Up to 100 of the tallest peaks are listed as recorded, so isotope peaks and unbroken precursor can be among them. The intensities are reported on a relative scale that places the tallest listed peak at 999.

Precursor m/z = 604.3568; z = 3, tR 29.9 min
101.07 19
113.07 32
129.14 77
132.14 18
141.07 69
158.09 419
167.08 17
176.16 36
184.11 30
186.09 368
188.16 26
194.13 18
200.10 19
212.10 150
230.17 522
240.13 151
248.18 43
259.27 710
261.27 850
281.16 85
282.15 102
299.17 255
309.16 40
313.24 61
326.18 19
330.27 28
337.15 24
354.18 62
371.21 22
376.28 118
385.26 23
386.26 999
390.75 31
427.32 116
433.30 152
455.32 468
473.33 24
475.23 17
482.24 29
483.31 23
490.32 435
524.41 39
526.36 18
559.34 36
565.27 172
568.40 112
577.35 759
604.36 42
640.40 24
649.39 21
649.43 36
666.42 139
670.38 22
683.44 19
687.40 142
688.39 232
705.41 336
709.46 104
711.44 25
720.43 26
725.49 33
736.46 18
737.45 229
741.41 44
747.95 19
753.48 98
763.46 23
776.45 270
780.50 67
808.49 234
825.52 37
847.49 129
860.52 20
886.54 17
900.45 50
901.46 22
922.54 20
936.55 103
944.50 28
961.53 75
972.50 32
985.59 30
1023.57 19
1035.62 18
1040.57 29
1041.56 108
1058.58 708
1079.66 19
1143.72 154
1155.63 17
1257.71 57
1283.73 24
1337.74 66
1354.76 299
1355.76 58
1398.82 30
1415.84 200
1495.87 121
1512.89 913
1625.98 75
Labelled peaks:
1512.89  y(11)
577.35  y(4)
1058.58  y(9)
230.17  whole tag
455.32  int(PK[+229.1629])
490.32  y(3)
158.09  a(2)
186.09  b(2)
705.41  y(5)
776.45  y(6)
299.17  b(3)
808.49  int(PK[+229.1629]PNAA)
688.39  y(5)-NH3
737.45  int(PK[+229.1629]PNA)
1415.84  y(10)
433.30  y(2)
212.10  int(PN)
687.40  y(5)-H2O
666.42  int(PK[+229.1629]PN)
847.49  y(7)
1495.87  y(11)-NH3
376.28  y(1)
427.32  int(PK[+229.1629]-CO)
568.40  int(LPK[+229.1629])
1041.56  y(9)-NH3
282.15  b(3)-NH3
753.48  b(5)
281.16  b(3)-H2O
129.14  reporter
961.53  y(8)
1625.98  y(12)
354.18  int(PNAA)
604.36  prec+++
559.34  y(4)-H2O
725.49  a(5)
1398.82  y(10)-NH3
184.11  int(PN-CO)
1040.57  y(9)-H2O
482.24  int(PNAAQ)
944.50  y(8)-NH3
640.40  int(K[+229.1629]PNA)
200.10  int(AQ)
747.95  y(11)-H2O++
101.07  imm Q
736.46  b(5)-NH3
1035.62  b(8)
Peptide: NALPK[+229.1629]PNAAQSGGK[+229.1629] (0.99)
Modifications: a TMT 6/10/11-plex tag on K5 and a TMT 6/10/11-plex tag on K14; Precursor mass error: +1.0 ppm; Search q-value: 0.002

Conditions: Organism of origin: Bacillus subtilis PY79. Proteins were digested with trypsin. The mass spectrometer used for acquisition was Orbitrap Fusion.